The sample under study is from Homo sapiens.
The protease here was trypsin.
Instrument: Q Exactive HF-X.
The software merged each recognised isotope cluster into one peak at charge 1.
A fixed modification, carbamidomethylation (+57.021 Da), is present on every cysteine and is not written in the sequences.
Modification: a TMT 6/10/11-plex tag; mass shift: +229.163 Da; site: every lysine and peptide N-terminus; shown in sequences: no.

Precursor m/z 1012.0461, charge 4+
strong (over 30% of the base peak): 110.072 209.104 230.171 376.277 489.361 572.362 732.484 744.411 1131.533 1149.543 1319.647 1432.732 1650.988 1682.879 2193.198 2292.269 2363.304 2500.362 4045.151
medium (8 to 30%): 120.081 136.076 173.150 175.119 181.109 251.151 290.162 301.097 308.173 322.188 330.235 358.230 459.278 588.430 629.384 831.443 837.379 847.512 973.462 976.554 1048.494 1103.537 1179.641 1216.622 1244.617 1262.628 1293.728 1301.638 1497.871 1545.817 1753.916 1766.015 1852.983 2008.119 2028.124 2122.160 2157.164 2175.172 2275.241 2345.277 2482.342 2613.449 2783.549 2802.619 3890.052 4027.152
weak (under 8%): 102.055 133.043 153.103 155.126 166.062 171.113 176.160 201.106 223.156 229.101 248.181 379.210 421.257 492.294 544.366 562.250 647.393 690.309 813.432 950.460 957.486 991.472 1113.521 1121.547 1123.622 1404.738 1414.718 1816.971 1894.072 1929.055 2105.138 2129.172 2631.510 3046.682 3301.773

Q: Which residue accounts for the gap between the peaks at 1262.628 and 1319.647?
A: Delta = 57.019; match: glycine (G) (residue mass 57.021).

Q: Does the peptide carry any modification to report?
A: Yes (deamidation on N5).

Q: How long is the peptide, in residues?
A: Residue count: 32.

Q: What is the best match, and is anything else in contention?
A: QTIGN[Deamidated]SCGTIGLIHAVANNQDKLGFEDGSVLK, very strong, 99%

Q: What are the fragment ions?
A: 376.277: y1 | 489.361: y2 | 588.430: y3 | 732.484: y5 | 847.512: y6 | 976.554: y7 | 1123.622: y8 | 1293.728: y10 | 1650.988: y11 | 1766.015: y12 | 1894.072: y13 | 2008.119: y14 | 2122.160: y15 | 2193.198: y16 | 2292.269: y17 | 2363.304: y18 | 2500.362: y19 | 2613.449: y20 | 2783.549: y22 | 3301.773: y27 | 358.230: b1 | 459.278: b2 | 572.362: b3 | 629.384: b4 | 744.411: b5 | 831.443: b6 | 991.472: b7 | 1048.494: b8 | 1149.543: b9 | 1262.628: b10 | 1319.647: b11 | 1432.732: b12 | 1545.817: b13 | 1682.879: b14 | 1753.916: b15 | 1852.983: b16 | 2105.138: y15-NH3 | 2175.172: y16-H2O | 2275.241: y17-NH3 | 2345.277: y18-H2O | 2482.342: y19-H2O | 813.432: b6-H2O | 973.462: b7-H2O | 1131.533: b9-H2O | 1244.617: b10-H2O | 1301.638: b11-H2O | 1414.718: b12-H2O | 330.235: a1 | 544.366: a3 | 1121.547: a9 | 1404.738: a12 | 4045.151: p | 171.113: int IG | 181.109: int HA-CO | 209.104: int HA | 223.156: int IH-CO | 251.151: int IH | 308.173: int HAV | 322.188: int IHA | 379.210: int HAVA | 421.257: int GLIH | 102.055: immonium E | 110.072: immonium H | 120.081: immonium F | 133.043: immonium C(cam) | 230.171: intact tag

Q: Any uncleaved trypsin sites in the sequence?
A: missed=1; after K22.

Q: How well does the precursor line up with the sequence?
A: Taking 1012.0462 as the calculated m/z, the error equals -0.1 ppm.

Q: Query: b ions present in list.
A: b1, b2, b3, b4, b5, b6, b7, b8, b9, b10, b11, b12, b13, b14, b15 and b16.

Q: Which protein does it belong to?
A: Ubiquitin carboxyl-terminal hydrolase isozyme L1 (UCHL1, P09936), residues 84 to 115.